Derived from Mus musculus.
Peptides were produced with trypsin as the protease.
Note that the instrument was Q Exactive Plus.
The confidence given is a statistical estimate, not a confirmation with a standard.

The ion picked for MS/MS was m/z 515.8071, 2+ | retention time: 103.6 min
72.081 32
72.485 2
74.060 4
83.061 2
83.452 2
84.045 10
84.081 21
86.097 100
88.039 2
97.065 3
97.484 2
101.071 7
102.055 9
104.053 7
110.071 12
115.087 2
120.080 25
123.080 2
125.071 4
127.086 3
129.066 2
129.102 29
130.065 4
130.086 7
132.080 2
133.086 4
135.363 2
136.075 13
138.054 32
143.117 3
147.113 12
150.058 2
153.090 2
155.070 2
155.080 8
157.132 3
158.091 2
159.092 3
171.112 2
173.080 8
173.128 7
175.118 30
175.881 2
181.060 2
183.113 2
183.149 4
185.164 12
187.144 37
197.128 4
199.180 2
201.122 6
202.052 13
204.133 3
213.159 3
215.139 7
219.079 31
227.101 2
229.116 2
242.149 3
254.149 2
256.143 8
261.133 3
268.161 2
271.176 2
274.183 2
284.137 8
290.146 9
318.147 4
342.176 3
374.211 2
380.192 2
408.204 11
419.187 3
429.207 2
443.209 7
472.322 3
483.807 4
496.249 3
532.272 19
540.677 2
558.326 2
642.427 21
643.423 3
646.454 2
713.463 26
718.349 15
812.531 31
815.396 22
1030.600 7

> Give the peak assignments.
175.118  y1 +R
472.322  y4 +ALL
642.427  y6 +GL
713.463  y7 +A
812.531  y8 +V
219.079  b2 +AM(ox)
318.147  b3 +V
158.091  y1-NH3
271.176  y2-NH3
155.080  b2-CH4SO
254.149  b3-CH4SO
483.807  p-CH4SO^2+
1030.600  p
242.149  int(AGL)
72.081  immonium V
86.097  immonium L/I
104.053  immonium M

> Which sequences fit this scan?
AM(ox)VAGLALLR (very high)
Looks chimeric with: TIPWLEDR/2 at m/z 515.27, with b2 215.139, y2 290.146, y3 419.187, y4 532.272, y5 718.349, y6 815.396